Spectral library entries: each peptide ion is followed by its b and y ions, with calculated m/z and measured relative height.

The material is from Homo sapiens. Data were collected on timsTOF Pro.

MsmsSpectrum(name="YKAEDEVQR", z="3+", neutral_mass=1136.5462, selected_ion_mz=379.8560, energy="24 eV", peakList=[(292.166,23,"b2"),(303.178,51,"y2"),(363.203,16,"b3"),(402.246,100,"y3"),(492.245,24,"b4"),(531.289,84,"y4"),(607.272,57,"b5"),(646.315,20,"y5"),(736.315,29,"b6"),(775.358,16,"y6"),(846.395,22,"y7")])

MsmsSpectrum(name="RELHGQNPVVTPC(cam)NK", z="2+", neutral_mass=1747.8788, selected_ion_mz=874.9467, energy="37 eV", peakList=[(518.239,68,"y4"),(619.287,42,"y5"),(718.355,71,"y6"),(721.374,38,"b6"),(835.417,100,"b7")])

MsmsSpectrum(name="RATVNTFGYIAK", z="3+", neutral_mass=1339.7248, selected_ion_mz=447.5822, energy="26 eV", peakList=[(329.193,100,"b3"),(428.262,31,"b4"),(457.243,67,"y8^2"),(494.297,54,"y4"),(542.305,61,"b5"),(551.319,44,"y5"),(643.352,36,"b6"),(698.387,33,"y6")])

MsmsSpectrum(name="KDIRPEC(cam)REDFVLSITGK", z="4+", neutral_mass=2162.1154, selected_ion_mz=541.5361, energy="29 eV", peakList=[(305.182,40,"y3"),(418.266,34,"y4"),(505.298,68,"y5"),(513.314,48,"b4"),(618.382,20,"y6"),(650.309,70,"b10^2"),(717.451,25,"y7"),(739.410,22,"b6"),(773.378,100,"b12^2"),(864.519,65,"y8"),(929.978,59,"b15^2"),(979.546,18,"y9")])

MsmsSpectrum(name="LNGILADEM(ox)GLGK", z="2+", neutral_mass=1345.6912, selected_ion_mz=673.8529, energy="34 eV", peakList=[(285.156,8,"b3"),(317.218,21,"y3"),(374.240,52,"y4"),(398.240,44,"b4"),(521.275,52,"y5"),(582.361,48,"b6"),(650.318,61,"y6"),(765.345,18,"y7"),(836.382,45,"y8"),(949.466,100,"y9"),(1062.550,19,"y10"),(1119.571,48,"y11"),(1143.571,20,"b11")])

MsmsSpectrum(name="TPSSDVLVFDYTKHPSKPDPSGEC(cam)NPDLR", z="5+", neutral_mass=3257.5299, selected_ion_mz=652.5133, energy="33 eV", peakList=[(288.203,17,"y2"),(373.172,24,"b4"),(403.230,15,"y3"),(488.199,55,"b5"),(500.283,79,"y4"),(524.230,22,"y9^2"),(572.756,19,"y10^2"),(587.267,100,"b6"),(614.326,46,"y5"),(700.351,26,"b7"),(774.356,39,"y6"),(799.420,19,"b8"),(834.886,22,"y15^2"),(844.420,13,"b15^2"),(887.936,14,"b16^2"),(903.399,3,"y7"),(903.415,13,"y16^2"),(946.488,12,"b9"),(960.420,13,"y8"),(967.463,5,"y17^2"),(1047.452,14,"y9"),(1061.515,2,"b10"),(1099.518,20,"y19^2"),(1144.505,17,"y10"),(1178.576,28,"b22^2"),(1224.578,12,"b11")])

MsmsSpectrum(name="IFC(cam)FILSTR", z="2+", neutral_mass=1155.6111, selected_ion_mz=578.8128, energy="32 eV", peakList=[(261.160,26,"b2"),(276.167,33,"y2"),(363.199,40,"y3"),(421.190,65,"b3"),(476.283,96,"y4"),(568.259,9,"b4"),(589.367,100,"y5"),(736.435,98,"y6"),(896.466,77,"y7"),(1043.534,37,"y8")])

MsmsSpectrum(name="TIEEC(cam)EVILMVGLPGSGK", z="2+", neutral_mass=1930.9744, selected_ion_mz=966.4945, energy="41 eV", peakList=[(215.139,50,"b2"),(344.182,19,"b3"),(348.188,46,"y4"),(445.241,100,"y5"),(473.224,46,"b4"),(558.325,54,"y6"),(615.346,97,"y7"),(633.255,30,"b5"),(714.414,70,"y8"),(762.297,50,"b6"),(845.455,42,"y9"),(861.366,39,"b7"),(958.539,30,"y10"),(974.450,46,"b8"),(1071.623,52,"y11"),(1087.534,22,"b9"),(1170.692,77,"y12"),(1299.734,26,"y13"),(1317.643,20,"b11"),(1459.765,25,"y14")])

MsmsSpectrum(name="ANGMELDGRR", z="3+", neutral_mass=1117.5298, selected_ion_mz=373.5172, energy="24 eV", peakList=[(252.138,86,"y4^2"),(373.201,71,"y6^2"),(388.242,81,"y3"),(438.721,42,"y7^2"),(467.232,100,"y8^2"),(472.716,66,"b9^2"),(503.268,60,"y4"),(524.254,76,"y9^2"),(745.395,46,"y6")])

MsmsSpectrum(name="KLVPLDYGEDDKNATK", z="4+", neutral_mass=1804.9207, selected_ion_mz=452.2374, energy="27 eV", peakList=[(248.160,48,"y2"),(341.255,34,"b3"),(438.307,52,"b4"),(460.720,60,"y8^2"),(489.230,100,"y9^2"),(551.392,68,"b5"),(561.336,46,"y5"),(570.762,60,"y10^2"),(628.276,79,"y11^2"),(666.419,23,"b6"),(676.362,60,"y6"),(977.453,36,"y9")])

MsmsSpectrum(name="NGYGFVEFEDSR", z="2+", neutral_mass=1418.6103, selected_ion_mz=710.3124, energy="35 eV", peakList=[(262.151,60,"y2"),(335.135,60,"b3"),(377.178,71,"y3"),(506.221,42,"y4"),(539.225,81,"b5"),(638.293,87,"b6"),(653.289,88,"y5"),(782.332,61,"y6"),(881.400,100,"y7"),(1028.468,49,"y8"),(1043.447,52,"b9"),(1085.490,8,"y9")])